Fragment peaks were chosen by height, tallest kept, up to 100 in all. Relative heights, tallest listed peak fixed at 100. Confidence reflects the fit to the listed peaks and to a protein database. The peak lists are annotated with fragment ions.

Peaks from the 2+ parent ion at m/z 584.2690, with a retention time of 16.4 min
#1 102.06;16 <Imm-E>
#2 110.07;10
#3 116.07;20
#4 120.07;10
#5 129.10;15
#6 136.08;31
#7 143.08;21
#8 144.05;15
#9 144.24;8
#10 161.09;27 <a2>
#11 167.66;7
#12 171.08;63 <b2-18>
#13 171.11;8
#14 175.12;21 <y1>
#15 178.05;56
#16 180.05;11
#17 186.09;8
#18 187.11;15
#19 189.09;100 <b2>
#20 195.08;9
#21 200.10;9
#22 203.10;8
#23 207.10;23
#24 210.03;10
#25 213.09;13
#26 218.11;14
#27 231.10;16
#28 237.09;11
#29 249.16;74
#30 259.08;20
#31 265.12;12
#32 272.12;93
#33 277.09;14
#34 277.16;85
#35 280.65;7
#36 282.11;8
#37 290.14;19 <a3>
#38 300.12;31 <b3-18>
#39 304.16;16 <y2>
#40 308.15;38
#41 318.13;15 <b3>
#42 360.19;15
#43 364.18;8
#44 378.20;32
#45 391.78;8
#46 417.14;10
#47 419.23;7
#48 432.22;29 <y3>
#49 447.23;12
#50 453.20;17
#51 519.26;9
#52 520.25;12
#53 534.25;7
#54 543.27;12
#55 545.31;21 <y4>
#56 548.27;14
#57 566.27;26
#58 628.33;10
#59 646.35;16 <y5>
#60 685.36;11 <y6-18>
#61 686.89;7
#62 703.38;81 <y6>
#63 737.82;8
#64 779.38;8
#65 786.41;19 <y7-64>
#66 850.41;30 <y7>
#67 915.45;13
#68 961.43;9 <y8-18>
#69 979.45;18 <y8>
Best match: STEM[Oxidation]GTLQER
Certainty: 99%
Other candidates: none
Error: -0.3 ppm
Share of listed intensity explained: 37%
Backbone bonds with an ion: 8 of 9
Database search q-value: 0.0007
Observed mass: 1166.523 Da

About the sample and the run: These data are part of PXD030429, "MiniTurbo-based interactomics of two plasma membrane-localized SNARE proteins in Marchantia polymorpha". The analysed material came from Marchantia polymorpha. Peptides were produced with trypsin as the protease. Acquisition: HCD on Q Exactive.